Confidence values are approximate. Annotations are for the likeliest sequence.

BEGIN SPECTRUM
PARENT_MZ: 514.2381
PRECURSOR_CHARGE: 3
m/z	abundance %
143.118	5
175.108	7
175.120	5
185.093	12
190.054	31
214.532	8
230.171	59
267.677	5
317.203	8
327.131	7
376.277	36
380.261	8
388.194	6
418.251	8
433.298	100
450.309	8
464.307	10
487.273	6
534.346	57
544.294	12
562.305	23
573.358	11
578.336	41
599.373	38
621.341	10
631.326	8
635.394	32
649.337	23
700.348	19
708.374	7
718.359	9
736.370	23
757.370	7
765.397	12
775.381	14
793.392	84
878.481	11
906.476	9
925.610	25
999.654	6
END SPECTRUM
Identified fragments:
190.05,b1
230.17,whole tag
376.28,y1
578.34,y3
878.48,y6
Possible sequences:
1) [Acetyl]-M[Oxidation]ENTENSVDSK[TMT6plex] 0.90
PTMs: acetylation on the N-terminus, oxidation on M1 and a TMT 6/10/11-plex tag on K11
Precursor error: -0.1 ppm
Intensity explained: 22%
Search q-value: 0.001
Species: Homo sapiens
Observed mass: 1539.692 Da
Stretches of unproven order: E2-E5, N6-V8, D9-S10

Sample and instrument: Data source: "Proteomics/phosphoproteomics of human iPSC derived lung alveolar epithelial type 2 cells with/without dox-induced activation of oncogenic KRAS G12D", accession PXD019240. The sample was taken from Homo sapiens. enzyme=trypsin. The mass spectrometer used for acquisition was Q Exactive HF-X. Peaks come from MaxQuant's processed lists, in which most multiply charged fragments are given as 1+.